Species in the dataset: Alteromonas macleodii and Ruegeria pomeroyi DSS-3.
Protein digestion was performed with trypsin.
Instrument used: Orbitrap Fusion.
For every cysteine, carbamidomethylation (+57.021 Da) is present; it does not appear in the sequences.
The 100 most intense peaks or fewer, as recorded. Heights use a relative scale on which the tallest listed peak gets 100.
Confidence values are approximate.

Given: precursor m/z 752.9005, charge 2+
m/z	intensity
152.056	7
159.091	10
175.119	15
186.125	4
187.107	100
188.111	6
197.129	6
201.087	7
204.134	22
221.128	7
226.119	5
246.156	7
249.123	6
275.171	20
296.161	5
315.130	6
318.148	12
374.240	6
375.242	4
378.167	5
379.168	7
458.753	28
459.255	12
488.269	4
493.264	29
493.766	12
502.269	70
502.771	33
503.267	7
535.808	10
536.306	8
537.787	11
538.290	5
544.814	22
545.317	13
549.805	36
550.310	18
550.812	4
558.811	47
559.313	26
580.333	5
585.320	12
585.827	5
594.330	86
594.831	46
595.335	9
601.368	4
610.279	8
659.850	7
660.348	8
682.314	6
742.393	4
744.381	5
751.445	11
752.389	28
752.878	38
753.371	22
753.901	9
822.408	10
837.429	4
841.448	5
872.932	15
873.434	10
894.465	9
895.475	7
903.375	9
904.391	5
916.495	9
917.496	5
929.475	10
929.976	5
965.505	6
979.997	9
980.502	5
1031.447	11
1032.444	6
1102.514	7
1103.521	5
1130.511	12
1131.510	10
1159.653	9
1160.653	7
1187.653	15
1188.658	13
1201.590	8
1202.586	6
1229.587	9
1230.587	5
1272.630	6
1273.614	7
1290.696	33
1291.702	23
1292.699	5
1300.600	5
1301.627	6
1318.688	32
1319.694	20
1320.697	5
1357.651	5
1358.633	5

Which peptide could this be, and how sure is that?
LPRPLSHDSLAMPA (near certain)

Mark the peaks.
y2 187.107, y3 318.148, y5 502.269, b8 916.495, b8²⁺ 458.753, b10²⁺ 558.811, b11 1187.653, b11²⁺ 594.330, b12 1318.688, b12²⁺ 659.850, b9-H2O²⁺ 493.264, b10-H2O²⁺ 549.805, b11-H2O²⁺ 585.320, a11 1159.653, a12 1290.696, parent-NH3²⁺ 744.381, y2 isotope 188.111, b8²⁺ isotope 459.255, b9-H2O²⁺ isotope 493.766, b10-H2O²⁺ isotope 550.310, b10-H2O²⁺ 2nd isotope 550.812, b10²⁺ isotope 559.313, b11-H2O²⁺ isotope 585.827, b11²⁺ isotope 594.831, b11²⁺ 2nd isotope 595.335, b12²⁺ isotope 660.348, b8 isotope 917.496, a11 isotope 1160.653, b11 isotope 1188.658, a12 isotope 1291.702, a12 2nd isotope 1292.699, b12 isotope 1319.694, b12 2nd isotope 1320.697